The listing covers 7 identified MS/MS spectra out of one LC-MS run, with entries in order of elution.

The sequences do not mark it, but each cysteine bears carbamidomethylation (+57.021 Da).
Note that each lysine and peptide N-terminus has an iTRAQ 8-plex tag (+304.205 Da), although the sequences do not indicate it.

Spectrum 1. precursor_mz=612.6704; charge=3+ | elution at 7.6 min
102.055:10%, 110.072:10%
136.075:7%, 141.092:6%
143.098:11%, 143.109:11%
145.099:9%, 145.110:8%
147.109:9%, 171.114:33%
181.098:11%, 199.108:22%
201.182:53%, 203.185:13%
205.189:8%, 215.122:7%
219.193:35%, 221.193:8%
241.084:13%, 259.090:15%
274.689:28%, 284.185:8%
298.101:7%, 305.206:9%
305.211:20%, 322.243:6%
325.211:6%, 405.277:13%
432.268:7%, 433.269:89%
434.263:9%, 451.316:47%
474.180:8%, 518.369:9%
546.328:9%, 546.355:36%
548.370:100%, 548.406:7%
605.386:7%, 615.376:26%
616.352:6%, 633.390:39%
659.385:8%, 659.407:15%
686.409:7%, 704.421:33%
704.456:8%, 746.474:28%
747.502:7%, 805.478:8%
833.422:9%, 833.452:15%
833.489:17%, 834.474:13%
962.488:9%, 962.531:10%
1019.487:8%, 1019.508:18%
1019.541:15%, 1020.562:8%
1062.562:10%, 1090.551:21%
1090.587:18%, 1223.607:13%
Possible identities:
#1 QISAEEGAPTPK (confident)
Assigned peaks:
- 451.316: y1
- 548.370: y2
- 274.689: y2²⁺
- 325.211: y3²⁺
- 746.474: y4
- 433.269: b1
- 546.355: b2
- 633.390: b3
- 704.421: b4
- 1019.541: b7
- 1090.551: b8
- 615.376: b3-H2O
- 616.352: b3-NH3
- 686.409: b4-H2O
- 405.277: a1
- 605.386: a3
- 1062.562: a8
- 171.114: int PT-CO
- 181.098: int PT-H2O
- 199.108: int PT
- 259.090: int EE
- 102.055: E immonium
- 305.211: tag ion

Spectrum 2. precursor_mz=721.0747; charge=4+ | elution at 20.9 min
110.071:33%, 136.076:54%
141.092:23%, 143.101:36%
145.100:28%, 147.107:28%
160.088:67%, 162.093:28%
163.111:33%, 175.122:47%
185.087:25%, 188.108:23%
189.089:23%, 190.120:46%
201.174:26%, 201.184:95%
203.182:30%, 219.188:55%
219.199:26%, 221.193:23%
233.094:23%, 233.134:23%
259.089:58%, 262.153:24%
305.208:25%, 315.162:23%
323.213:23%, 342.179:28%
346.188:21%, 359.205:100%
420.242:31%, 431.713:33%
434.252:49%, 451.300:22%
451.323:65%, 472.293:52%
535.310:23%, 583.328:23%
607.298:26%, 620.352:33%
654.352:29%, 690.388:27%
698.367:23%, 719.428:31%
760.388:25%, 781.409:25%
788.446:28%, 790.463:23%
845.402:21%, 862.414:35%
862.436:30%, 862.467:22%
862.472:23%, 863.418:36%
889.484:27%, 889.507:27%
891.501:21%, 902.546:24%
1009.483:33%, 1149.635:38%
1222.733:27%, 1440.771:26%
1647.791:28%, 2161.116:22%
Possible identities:
#1 ETYTLFDRDSDEESECQLPSR (fairly confident)
Assigned peaks:
- 175.122: y1
- 262.153: y2
- 359.205: y3
- 472.293: y4
- 760.388: y6
- 434.252: b1
- 535.310: b2
- 698.367: b3
- 1647.791: b11
- 342.179: y3-NH3
- 583.328: y5-NH3
- 781.409: b4-H2O
- 136.076: Y immonium

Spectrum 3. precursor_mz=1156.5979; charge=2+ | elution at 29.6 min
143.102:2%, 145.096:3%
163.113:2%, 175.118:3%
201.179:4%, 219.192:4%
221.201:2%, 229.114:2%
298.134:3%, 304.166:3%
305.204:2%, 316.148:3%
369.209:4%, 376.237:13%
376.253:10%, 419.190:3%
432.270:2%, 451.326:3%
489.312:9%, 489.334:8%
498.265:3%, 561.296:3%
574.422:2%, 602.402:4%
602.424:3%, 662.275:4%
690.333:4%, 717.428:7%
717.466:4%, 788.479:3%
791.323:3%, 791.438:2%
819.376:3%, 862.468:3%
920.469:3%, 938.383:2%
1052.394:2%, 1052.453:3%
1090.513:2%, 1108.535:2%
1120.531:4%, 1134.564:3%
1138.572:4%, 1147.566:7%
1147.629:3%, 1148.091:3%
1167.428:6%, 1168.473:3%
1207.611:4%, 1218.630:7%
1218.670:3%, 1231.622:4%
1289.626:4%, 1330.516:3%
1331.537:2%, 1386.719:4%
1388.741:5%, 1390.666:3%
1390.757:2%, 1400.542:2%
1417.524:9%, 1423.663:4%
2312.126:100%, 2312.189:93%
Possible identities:
#1 ALIDATSSETSLEEETGVR (fairly confident)
Assigned peaks:
- 175.118: y1
- 561.296: y5
- 690.333: y6
- 819.376: y7
- 1120.531: y10
- 1423.663: y13
- 376.253: b1
- 489.334: b2
- 602.424: b3
- 717.428: b4
- 788.479: b5
- 574.422: a3
- 1147.566: p-H2O²⁺
- 1148.091: p-NH3²⁺

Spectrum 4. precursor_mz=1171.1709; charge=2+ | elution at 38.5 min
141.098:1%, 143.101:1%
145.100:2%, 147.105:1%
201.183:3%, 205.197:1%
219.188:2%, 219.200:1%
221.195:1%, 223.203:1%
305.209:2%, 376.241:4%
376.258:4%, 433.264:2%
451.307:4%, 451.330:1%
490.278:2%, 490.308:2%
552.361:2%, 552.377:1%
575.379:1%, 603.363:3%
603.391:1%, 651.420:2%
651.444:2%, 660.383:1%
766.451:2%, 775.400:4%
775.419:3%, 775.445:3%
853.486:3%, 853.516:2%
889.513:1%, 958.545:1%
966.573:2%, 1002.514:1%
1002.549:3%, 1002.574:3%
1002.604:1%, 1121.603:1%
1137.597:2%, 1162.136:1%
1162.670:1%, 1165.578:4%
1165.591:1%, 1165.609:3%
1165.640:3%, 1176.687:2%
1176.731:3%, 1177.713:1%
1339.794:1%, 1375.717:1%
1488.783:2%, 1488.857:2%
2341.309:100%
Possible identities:
#1 AGGLGDLNYPLISDVTK (confident)
Assigned peaks:
- 451.307: y1
- 552.361: y2
- 651.444: y3
- 766.451: y4
- 853.486: y5
- 966.573: y6
- 1176.731: y8
- 1339.794: y9
- 376.241: b1
- 433.264: b2
- 603.363: b4
- 660.383: b5
- 775.419: b6
- 1002.549: b8
- 1165.609: b9
- 1488.857: b12
- 775.445: y11-NH3²⁺
- 575.379: a4
- 1162.136: p-H2O²⁺
- 1162.670: p-NH3²⁺
- 2341.309: p
- 305.209: tag ion

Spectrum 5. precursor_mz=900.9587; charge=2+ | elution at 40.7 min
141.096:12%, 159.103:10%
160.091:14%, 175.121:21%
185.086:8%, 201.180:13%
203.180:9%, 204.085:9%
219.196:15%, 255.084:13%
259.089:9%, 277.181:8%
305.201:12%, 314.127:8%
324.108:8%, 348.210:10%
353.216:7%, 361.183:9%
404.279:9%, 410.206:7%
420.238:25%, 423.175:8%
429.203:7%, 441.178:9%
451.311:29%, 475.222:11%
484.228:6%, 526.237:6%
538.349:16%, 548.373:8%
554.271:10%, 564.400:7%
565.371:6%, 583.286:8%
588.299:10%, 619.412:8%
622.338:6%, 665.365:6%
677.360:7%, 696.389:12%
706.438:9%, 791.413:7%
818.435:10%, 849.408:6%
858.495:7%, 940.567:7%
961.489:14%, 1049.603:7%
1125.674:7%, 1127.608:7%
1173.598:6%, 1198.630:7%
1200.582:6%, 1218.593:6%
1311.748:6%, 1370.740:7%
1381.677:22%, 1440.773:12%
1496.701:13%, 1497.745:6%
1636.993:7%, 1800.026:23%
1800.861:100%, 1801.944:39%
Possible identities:
#1 DYIGSLMELGQDR (confident)
Assigned peaks:
- 175.121: y1
- 475.222: y4
- 588.299: y5
- 961.489: y8
- 1218.593: y11
- 1381.677: y12
- 420.238: b1
- 696.389: b3
- 1200.582: y11-H2O

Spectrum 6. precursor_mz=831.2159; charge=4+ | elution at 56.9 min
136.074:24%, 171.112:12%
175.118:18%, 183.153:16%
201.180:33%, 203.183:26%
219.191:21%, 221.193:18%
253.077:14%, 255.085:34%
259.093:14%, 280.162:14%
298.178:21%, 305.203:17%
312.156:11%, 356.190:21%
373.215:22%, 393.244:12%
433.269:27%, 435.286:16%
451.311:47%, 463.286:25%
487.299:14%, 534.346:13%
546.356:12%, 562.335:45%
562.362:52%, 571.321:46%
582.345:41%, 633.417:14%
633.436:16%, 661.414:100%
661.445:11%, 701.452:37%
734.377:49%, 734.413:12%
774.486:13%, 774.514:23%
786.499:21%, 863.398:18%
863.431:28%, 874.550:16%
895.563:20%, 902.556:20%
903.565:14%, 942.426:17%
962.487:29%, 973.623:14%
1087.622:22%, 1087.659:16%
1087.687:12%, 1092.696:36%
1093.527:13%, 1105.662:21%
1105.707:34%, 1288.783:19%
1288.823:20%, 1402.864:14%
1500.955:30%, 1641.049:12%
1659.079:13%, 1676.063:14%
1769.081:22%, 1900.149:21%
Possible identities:
#1 QLNKPVIVASQLLESMVEYPTPTR (confident)
Assigned peaks:
- 175.118: y1
- 373.215: y3
- 571.321: y5
- 734.377: y6
- 863.431: y7
- 962.487: y8
- 1093.527: y9
- 433.269: b1
- 546.356: b2
- 1092.696: b4
- 1288.823: b6
- 701.452: b7²⁺
- 1500.955: b8
- 786.499: b9²⁺
- 1900.149: b12
- 356.190: y3-NH3
- 1641.049: b10-H2O
- 1769.081: b11-H2O
- 136.074: Y immonium

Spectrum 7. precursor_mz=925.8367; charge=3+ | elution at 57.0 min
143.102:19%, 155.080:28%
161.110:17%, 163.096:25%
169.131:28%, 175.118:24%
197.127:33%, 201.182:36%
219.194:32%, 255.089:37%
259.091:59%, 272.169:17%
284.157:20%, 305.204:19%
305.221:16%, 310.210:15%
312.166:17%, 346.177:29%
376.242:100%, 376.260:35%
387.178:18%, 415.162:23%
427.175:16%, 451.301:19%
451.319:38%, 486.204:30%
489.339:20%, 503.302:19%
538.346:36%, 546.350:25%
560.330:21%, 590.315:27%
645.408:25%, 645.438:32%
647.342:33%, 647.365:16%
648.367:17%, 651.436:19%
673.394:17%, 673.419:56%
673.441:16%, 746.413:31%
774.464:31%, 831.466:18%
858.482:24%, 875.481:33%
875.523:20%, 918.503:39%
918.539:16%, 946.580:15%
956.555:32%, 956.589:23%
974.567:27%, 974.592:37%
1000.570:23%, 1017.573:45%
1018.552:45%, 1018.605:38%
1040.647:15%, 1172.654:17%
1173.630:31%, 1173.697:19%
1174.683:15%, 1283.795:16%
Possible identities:
#1 APSLPFTPGMEAVGVVTAVGSGLTGR (fairly confident)
Assigned peaks:
- 175.118: y1
- 503.302: y5
- 590.315: y6
- 647.342: y7
- 746.413: y8
- 918.503: y10
- 1017.573: y11
- 560.330: b3
- 673.419: b4
- 1018.605: b7
- 1172.654: b9
- 1000.570: b7-H2O
- 346.177: int PFT
- 415.162: int PGME
- 486.204: int PGMEA

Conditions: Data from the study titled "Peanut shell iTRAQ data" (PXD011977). This sample is of Arachis hypogaea origin. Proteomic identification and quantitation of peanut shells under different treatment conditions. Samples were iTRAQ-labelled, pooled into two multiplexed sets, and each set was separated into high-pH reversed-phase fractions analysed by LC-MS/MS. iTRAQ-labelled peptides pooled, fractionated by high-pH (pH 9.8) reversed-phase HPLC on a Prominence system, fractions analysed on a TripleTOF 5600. The sample: run type: fraction series; material: shell; extract: high-pH reversed-phase peptide fraction; itraq channels: mixed treatment conditions. The peptides come from proteins digested with trypsin. Source instrument: TripleTOF 5600.